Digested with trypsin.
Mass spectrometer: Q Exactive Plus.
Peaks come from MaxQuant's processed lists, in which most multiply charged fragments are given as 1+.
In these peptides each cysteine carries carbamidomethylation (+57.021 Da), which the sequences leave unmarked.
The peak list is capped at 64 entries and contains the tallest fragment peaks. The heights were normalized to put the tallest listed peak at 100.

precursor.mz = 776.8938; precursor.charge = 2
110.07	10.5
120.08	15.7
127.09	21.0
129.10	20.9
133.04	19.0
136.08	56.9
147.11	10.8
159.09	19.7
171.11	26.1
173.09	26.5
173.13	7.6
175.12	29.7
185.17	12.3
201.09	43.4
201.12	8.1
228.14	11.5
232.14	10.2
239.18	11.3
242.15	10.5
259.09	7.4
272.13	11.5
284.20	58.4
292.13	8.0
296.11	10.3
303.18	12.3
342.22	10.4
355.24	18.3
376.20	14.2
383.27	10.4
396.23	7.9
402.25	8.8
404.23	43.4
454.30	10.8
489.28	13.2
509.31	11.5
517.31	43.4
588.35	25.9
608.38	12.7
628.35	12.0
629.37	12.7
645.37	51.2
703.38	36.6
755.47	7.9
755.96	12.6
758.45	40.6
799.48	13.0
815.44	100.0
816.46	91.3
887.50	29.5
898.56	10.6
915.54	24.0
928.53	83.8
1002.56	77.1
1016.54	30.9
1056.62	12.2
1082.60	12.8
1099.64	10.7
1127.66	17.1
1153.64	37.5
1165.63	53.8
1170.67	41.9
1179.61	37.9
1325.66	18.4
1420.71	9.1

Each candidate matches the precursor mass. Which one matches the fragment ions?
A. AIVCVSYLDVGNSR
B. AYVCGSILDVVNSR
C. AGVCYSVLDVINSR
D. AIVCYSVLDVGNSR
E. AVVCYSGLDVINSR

AGVCYSVLDVINSR, choice C.

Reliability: near certain, 99%
Interpreted peaks:
y7	816.46
y9	1002.56
imm Y	136.08
y10	1165.63
y6	703.38
y1	175.12
y5	588.35
y8	915.54
imm C(cam)	133.04
y11	1325.66
y3	376.20
y4	489.28
b3	228.14